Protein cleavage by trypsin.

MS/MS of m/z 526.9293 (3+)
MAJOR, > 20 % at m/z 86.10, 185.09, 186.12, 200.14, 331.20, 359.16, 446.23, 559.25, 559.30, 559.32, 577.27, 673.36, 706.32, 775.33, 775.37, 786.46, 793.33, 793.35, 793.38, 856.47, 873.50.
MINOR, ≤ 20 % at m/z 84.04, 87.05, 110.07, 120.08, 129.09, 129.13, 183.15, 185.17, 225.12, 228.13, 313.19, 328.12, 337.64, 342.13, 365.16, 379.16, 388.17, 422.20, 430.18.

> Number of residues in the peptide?
14 residues long.

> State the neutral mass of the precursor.
1577.766 Da; that is (m/z − 1.00728) times 3.

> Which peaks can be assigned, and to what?
- y_3, 331.20
- y_6, 673.36
- b_6, 706.32
- imm L/I, 86.10
- b_7-H2O, 775.33
- b_7, 793.33
- internal PS, 185.09
- b_3, 359.16
- y_4, 446.23
- b_5-H2O, 559.25
- y_5, 559.30
- b_5, 577.27
- imm F, 120.08
- y_3-H2O, 313.19
- b_3-NH3, 342.13
- b_7-H2O²⁺, 388.17

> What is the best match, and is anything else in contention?
1) KDDAFESLNLDPSK	99%